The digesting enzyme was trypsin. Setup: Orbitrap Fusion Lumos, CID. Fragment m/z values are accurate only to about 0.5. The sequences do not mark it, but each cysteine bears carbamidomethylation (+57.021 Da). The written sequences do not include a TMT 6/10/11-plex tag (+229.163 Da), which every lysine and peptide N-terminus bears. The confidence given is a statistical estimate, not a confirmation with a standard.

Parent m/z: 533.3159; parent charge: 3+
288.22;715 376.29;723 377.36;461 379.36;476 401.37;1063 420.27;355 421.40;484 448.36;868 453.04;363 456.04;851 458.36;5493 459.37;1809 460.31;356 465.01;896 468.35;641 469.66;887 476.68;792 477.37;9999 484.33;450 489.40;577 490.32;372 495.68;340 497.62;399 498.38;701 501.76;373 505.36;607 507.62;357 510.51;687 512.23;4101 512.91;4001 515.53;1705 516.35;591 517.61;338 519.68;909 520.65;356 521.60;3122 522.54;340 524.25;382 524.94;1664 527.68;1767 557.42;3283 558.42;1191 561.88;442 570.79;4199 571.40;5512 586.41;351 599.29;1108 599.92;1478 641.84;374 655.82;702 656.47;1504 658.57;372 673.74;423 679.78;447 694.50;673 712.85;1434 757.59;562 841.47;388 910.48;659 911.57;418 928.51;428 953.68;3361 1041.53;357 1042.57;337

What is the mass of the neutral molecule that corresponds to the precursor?
1596.926 Da, obtained as 3 × (m/z − 1.00728).

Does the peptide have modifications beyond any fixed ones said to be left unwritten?
Nope.

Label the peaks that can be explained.
288.22 [y2 +LR] | 401.37 [y3 +L] | 458.36 [y4 +G] | 557.42 [y5 +V] | 757.59 [y7 +SL] | 379.36 [y7++] | 453.04 [y8++ +F] | 694.50 [b4] | 841.47 [b5 +F] | 928.51 [b6 +S] | 465.01 [b6++] | 1041.53 [b7 +L] | 521.60 [b7++] | 570.79 [b8++ +V] | 599.29 [b9++ +G] | 712.85 [b11++ +LL] | 456.04 [b6-H2O++] | 512.23 [b7-H2O++] | 527.68 [prec-H2O+++] | 459.37 [y4 13C] | 558.42 [y5 13C]

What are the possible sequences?
MLGYFSLVGLLR, probability 0.99

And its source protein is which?
Eukaryotic translation initiation factor 3 subunit L (EIF3L, Q9Y262), residues 268 to 279.